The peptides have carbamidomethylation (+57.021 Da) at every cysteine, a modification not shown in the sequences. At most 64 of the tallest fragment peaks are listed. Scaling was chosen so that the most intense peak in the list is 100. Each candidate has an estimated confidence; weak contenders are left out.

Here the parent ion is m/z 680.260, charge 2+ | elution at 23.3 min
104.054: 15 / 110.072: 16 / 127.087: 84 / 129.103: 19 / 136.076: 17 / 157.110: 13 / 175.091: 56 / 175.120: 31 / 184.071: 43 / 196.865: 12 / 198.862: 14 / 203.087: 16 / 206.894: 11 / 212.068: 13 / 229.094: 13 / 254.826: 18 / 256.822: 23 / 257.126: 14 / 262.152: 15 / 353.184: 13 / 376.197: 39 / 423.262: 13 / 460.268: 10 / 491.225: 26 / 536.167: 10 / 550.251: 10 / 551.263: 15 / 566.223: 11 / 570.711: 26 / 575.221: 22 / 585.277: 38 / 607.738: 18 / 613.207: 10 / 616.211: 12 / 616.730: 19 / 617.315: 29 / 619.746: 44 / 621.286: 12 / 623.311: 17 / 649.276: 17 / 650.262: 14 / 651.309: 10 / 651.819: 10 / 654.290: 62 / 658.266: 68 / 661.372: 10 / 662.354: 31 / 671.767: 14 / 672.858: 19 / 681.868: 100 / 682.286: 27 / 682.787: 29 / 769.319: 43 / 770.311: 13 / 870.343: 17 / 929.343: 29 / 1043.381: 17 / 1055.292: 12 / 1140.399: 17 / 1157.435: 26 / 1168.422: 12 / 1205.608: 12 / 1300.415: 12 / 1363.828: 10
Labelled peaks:
175.12 → y1
262.15 → y2
376.20 → y3
491.23 → y4
654.29 → y5
769.32 → y6
929.34 → y7
1043.38 → y8
1157.44 → y9
203.09 → b2
157.11 → y1-H2O
1140.40 → y9-NH3
570.71 → y9-NH3++
175.09 → a2
104.05 → imm. M
136.08 → imm. Y
Candidate: AMNNCDYDNSR, firm
Modifications: only the fixed ones | Chemical formula: C51H78N18O22S2 | Theoretical neutral mass: 1358.4979 Da | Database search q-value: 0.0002 | Protein: V-type proton ATPase subunit a (VPH1, Q59R99) | Residues the ladder does not order: A1-M2

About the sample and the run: Taxonomy: Candida albicans. Conditions of this sample: material: isolated mitochondria; extract: FASP trypsin digest. The peptides come from proteins digested with trypsin. Acquisition: HCD on LTQ Orbitrap Elite.